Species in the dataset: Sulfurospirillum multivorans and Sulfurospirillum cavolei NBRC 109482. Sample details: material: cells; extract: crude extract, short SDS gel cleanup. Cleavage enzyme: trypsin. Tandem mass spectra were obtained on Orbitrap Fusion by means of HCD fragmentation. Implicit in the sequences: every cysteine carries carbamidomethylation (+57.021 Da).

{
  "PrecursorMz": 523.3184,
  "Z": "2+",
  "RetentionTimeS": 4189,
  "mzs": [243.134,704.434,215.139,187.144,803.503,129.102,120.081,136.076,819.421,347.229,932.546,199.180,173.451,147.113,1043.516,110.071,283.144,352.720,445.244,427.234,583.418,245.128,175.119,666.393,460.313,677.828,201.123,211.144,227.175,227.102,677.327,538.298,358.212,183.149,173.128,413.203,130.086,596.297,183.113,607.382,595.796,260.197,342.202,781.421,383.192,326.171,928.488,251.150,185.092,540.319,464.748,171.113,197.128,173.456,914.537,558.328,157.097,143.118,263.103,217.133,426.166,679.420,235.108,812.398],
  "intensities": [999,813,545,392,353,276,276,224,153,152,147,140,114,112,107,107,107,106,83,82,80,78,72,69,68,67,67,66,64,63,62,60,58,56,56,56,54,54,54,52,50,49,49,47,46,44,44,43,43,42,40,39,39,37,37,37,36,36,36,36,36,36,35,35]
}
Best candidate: IEVPFLSLK (0.99)
Mods: none; Elemental formula: C51H84N10O13; Monoisotopic mass: 1044.6219 Da; Intensity explained: 62%; Cleavages seen: 8 of 8; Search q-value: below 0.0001; Protein: Methyltransferase (SMUL_0423, A0AA86AK20); Protein's organism: Sulfurospirillum multivorans; Neutral mass: 1044.622 Da; Order not fixed by the main ion series: none
Annotated peaks: y1 at 147.113, y2 at 260.197, y3 at 347.229, y4 at 460.313, y5 at 607.382, y6 at 704.434, y6++ at 352.720, y7 at 803.503, y8 at 932.546, b2 at 243.134, b3 at 342.202, y1-H2O at 129.102, y1-NH3 at 130.086, y8-H2O at 914.537, a2 at 215.139, internal-LS-CO at 173.128, internal-LS-H2O at 183.113, internal-VP at 197.128, internal-LS at 201.123, internal-PF-CO at 217.133, internal-PF at 245.128, internal-EVP at 326.171, internal-PFL at 358.212, internal-PFLS at 445.244, internal-PFLSL at 558.328, F immonium at 120.081